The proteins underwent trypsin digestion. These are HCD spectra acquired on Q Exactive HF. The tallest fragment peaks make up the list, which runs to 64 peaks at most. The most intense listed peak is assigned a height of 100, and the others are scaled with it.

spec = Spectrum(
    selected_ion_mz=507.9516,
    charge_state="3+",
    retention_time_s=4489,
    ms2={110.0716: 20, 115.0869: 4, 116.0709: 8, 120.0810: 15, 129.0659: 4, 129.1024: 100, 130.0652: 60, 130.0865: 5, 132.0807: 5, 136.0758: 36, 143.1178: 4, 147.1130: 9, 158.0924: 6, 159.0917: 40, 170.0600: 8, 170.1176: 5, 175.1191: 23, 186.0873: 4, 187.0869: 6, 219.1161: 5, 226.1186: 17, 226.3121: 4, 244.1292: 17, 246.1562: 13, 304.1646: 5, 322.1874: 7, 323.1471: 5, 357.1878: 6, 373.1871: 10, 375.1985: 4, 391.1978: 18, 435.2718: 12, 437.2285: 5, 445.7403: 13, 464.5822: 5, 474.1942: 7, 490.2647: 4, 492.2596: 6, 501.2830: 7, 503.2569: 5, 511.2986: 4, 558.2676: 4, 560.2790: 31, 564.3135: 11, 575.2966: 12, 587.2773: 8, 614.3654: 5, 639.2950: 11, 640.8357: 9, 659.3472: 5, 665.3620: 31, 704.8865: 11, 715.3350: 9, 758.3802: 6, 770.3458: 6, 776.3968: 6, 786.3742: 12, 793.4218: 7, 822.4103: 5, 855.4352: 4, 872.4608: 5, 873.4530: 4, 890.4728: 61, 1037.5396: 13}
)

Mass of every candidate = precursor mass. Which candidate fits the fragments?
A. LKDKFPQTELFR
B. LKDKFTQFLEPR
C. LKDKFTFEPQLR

A
Matching the b and y ions to the spectrum gives 11 for A, 6 for B and 6 for C.

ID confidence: confident, 99%
Peaks accounted for: y7 = 890.47, y5 = 665.36, y1 = 175.12, DKF internal = 391.20, Imm-F = 120.08, y7++ = 445.74, y8 = 1037.54, y3 = 435.27, y11++ = 704.89, y4 = 564.31, FPQ internal = 373.19, y10++ = 640.84, KFPQ internal = 501.28, y2 = 322.19, y6 = 793.42, y6-NH3 = 776.40, y1-NH3 = 158.09, y7-NH3++ = 437.23, b5-H2O = 614.37, y7-H2O = 872.46, y7-NH3 = 873.45